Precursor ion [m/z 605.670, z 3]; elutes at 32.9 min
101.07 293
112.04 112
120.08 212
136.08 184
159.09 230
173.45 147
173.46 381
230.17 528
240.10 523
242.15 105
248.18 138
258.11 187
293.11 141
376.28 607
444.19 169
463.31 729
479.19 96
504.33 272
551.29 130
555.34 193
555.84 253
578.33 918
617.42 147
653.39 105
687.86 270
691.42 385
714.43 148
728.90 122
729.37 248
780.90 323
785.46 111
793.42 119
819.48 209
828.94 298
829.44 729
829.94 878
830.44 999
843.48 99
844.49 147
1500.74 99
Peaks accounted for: nothing assigned
ID: none found
Neutral mass: 1813.988 Da

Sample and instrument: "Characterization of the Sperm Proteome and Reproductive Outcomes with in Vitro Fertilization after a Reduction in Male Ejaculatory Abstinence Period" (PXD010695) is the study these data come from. This sample is of Homo sapiens origin. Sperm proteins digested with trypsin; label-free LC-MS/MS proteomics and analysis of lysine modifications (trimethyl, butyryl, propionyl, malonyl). Conditions of this sample: material: sperm from semen; clinical group: normal. Enzymatic digestion was performed using trypsin. MS instrument: Orbitrap Fusion | fragmentation: HCD.